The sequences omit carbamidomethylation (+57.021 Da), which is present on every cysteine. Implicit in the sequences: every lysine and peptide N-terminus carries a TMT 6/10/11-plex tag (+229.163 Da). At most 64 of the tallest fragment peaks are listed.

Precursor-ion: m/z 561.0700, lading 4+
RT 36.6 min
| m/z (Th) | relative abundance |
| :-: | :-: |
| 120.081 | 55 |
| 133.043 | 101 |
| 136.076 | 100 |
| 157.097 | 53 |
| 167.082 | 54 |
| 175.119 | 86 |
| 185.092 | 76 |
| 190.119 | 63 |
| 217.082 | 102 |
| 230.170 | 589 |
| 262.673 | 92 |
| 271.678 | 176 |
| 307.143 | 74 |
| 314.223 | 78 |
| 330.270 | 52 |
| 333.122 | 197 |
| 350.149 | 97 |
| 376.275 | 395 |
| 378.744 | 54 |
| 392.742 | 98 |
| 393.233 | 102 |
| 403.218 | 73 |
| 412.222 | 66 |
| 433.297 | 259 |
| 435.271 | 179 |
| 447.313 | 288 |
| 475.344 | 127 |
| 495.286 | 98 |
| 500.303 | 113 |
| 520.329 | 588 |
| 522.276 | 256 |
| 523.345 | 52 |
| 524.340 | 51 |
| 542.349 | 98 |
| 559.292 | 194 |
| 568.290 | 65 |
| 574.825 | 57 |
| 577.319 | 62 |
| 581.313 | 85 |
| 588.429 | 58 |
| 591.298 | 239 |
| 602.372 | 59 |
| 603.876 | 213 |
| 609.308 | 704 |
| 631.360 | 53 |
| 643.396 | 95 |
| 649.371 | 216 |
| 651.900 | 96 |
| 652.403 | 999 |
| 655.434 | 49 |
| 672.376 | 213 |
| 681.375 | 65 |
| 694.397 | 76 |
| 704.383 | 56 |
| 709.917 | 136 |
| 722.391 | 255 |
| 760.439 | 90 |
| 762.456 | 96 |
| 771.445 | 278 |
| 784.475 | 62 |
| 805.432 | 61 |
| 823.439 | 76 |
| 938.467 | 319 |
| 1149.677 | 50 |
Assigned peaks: 652.403 y8++ | 609.308 b3 | 230.170 whole tag | 520.329 y3 | 376.275 y1 | 938.467 b6 | 433.297 y2 | 522.276 b2 | 722.391 b4 | 591.298 b3-H2O | 649.371 y4 | 603.876 y7++ | 435.271 y8+++ | 709.917 y9++ | 393.233 b1 | 217.082 internal ES | 136.076 immonium Y | 542.349 internal PSK | 762.456 y5 | 643.396 y8-H2O++ | 760.439 y10++ | 581.313 a3 | 694.397 a4 | 185.092 internal PS | 823.439 b5 | 784.475 internal PSKLE | 805.432 b5-H2O | 704.383 b4-H2O | 167.082 internal PS-H2O | 157.097 internal PS-CO | 631.360 y4-H2O | 524.340 internal PSK-H2O | 655.434 internal PSKL
Proposed peptide: YESLTDPSKLESGK
Estimated probability: 99%
Mods: only the fixed ones; Formula: C91[13C]12H168N19[15N]3O32; Precursor mass error: +0.0 ppm; Share of listed intensity explained: 68%; Bond coverage: 12 of 13; Measured neutral mass: 2240.251 Da

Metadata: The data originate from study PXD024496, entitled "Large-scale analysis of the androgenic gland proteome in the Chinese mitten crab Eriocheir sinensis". Origin (species): Eriocheir sinensis. The peptides come from proteins digested with trypsin. How were the spectra acquired? On Q Exactive HF, using HCD.